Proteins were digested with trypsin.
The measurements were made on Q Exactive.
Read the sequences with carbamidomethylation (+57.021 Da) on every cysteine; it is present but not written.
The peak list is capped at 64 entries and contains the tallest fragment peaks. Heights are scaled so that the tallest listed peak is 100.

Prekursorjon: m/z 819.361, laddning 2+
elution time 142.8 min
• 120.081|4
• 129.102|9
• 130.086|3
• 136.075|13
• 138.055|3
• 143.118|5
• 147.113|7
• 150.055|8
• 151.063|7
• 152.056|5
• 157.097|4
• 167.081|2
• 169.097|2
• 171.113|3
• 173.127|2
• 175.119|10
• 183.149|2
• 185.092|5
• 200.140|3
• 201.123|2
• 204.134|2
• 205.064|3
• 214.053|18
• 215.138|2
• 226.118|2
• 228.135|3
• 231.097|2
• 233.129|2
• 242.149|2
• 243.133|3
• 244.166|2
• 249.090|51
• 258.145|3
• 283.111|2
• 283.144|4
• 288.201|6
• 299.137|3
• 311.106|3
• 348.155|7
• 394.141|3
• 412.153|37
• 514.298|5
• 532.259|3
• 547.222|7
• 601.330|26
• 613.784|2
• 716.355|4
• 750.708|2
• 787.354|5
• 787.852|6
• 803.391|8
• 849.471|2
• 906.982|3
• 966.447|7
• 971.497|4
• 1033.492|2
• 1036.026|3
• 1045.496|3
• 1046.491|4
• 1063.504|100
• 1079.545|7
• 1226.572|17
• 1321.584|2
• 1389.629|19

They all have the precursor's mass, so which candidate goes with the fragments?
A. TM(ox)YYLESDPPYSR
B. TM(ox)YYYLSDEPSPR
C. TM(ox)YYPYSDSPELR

The peptide is TM(ox)YYPYSDSPELR (C). Matched b and y ion counts: 8 for A, 9 for B and 14 for C.

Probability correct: 99%
Matched peaks:
* 175.12 = y1
* 288.20 = y2
* 514.30 = y4
* 601.33 = y5
* 716.36 = y6
* 803.39 = y7
* 966.45 = y8
* 1063.50 = y9
* 532.26 = y9++
* 1226.57 = y10
* 613.78 = y10++
* 1389.63 = y11
* 249.09 = b2
* 412.15 = b3
* 1045.50 = y9-H2O
* 185.09 = b2-CH4SO
* 348.16 = b3-CH4SO
* 394.14 = b3-H2O
* 215.14 = internal-EL-CO
* 243.13 = internal-EL
* 283.11 = internal-M(ox)Y-CO
* 311.11 = internal-M(ox)Y
* 136.08 = imm(Y)